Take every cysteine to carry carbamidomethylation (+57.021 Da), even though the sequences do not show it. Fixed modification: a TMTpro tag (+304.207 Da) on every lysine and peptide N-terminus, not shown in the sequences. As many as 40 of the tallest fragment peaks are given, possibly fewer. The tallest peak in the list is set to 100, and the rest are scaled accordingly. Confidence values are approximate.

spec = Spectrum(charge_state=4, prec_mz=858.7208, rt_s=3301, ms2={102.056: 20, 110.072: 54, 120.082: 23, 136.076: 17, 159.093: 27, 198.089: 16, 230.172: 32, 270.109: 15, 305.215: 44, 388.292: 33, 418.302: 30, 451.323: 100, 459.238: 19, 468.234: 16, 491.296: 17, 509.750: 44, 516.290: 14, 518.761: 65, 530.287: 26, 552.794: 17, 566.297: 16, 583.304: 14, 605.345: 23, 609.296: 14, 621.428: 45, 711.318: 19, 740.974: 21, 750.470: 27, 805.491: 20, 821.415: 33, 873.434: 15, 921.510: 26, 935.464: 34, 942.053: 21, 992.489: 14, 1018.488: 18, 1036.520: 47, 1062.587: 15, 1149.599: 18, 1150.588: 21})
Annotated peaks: 451.323 is y1, 1036.520 is b6, 621.428 is y3, 305.215 is cleaved tag, 935.464 is b5, 821.415 is b4, 750.470 is y4, 159.093 is imm W, 605.345 is b2, 740.974 is y8++, 942.053 is y11++, 102.056 is imm E, 805.491 is y9++, 1018.488 is b6-H2O, 1149.599 is b7, 491.296 is b1
First choice: WNTDNTLGTEISWENKLAEGLK
Probability correct: 99%
PTMs: only the fixed ones; Molecular formula: C135[13C]21H246N32[15N]6O47; Calculated monoisotopic mass: 3430.8554 Da; Taxon: Mus musculus; Measured neutral mass: 3430.854 Da

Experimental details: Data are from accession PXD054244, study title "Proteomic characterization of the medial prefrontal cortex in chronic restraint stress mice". Sampled organism(s): Mus musculus. The peptides come from proteins digested with trypsin. MS/MS acquired on Orbitrap Fusion Lumos.